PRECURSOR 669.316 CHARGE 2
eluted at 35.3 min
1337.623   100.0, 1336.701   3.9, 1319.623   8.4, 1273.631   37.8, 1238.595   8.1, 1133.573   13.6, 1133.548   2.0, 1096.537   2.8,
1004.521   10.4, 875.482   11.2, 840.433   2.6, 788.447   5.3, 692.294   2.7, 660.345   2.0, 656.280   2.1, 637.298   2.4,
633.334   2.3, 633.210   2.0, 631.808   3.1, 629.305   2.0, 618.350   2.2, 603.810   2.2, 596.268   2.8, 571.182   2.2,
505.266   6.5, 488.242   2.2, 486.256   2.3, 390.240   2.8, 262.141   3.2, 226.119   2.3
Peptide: GM[Oxidation]EESGLIDKDK, probability 99%
Modifications: oxidation on M2 | Intensity explained: 25% | Bond coverage: 9 of 11 | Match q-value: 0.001 | Precursor neutral mass: 1336.617 Da
Labelled peaks:
- 262.14: y2
- 390.24: y3
- 505.27: y4
- 618.35: y5
- 788.45: y7
- 875.48: y8
- 1004.52: y9
- 1133.57: y10
- 596.27: b11++
- 488.24: y4-NH3
- 631.81: y11-H2O++

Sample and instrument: Protease: trypsin. Spectra were acquired on timsTOF HT.